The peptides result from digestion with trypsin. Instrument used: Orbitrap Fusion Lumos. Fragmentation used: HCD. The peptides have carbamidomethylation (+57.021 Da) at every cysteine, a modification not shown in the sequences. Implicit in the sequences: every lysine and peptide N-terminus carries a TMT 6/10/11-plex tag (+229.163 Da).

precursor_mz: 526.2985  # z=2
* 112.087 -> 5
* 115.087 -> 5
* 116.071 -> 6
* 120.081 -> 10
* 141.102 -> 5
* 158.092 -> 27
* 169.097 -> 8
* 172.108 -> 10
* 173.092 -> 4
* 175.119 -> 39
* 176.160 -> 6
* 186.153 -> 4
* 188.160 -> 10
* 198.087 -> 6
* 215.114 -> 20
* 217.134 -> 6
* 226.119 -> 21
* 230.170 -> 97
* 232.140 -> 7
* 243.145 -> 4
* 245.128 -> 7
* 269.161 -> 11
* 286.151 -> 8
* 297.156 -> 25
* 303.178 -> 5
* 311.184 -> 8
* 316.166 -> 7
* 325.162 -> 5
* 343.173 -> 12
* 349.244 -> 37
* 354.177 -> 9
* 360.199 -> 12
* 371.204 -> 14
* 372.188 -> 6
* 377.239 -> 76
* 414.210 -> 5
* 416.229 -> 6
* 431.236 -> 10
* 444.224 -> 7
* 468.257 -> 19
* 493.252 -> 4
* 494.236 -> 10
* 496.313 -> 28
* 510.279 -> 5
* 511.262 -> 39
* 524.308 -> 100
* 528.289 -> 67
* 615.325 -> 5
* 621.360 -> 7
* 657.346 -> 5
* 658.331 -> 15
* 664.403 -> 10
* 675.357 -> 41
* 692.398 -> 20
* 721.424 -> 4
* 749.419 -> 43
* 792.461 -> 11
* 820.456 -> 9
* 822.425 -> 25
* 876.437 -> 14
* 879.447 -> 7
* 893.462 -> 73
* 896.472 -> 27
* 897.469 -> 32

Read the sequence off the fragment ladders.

The 2+ precursor ion, m/z 526.2985, has neutral mass 1050.582 Da.

Here is the y series, read from the C-terminus and starting from water plus a proton (19.018):
y1 175.119: +156.101 = R
y2 232.140: +57.021 = G
y3 303.178: +71.038 = A
y4 360.199: +57.021 = G
y5 431.236: +71.037 = A
y6 528.289: +97.053 = P
y7 675.357: +147.068 = F
Delta (MH+ - last y): 376.23 = F with the terminal +229.16

From the N-terminus, the b series, with one proton (1.007) as its origin:
b1 377.239: +376.232 = F with the terminal +229.16
b2 524.308: +147.069 = F
b3 621.360: +97.052 = P
b4 692.398: +71.038 = A
b5 749.419: +57.021 = G
b6 820.456: +71.037 = A
Taking water and the last b ion from MH+ leaves 213.12 = a gap that could be G + R, or N + V

Matched peptide: FFPAGAGR. Calculated mass: 1050.581 Da.

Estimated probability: 0.99
Ion assignments:
immonium R-NH3	112.087
immonium F	120.081
internal-PA-CO	141.102
y1-NH3	158.092
internal-PA	169.097
y1	175.119
y2-NH3	215.114
internal-FP-CO	217.134
internal-PAG	226.119
cleaved tag	230.170
y2	232.140
internal-FP	245.128
y3-NH3	286.151
internal-PAGA	297.156
y3	303.178
internal-FPA	316.166
y4-NH3	343.173
a1	349.244
internal-PAGAG	354.177
y4	360.199
b1	377.239
y5-NH3	414.210
y5	431.236
a2	496.313
y6-NH3	511.262
b2	524.308
y6	528.289
b3	621.360
y7-NH3	658.331
a4	664.403
y7	675.357
b4	692.398
a5	721.424
b5	749.419
a6	792.461
b6	820.456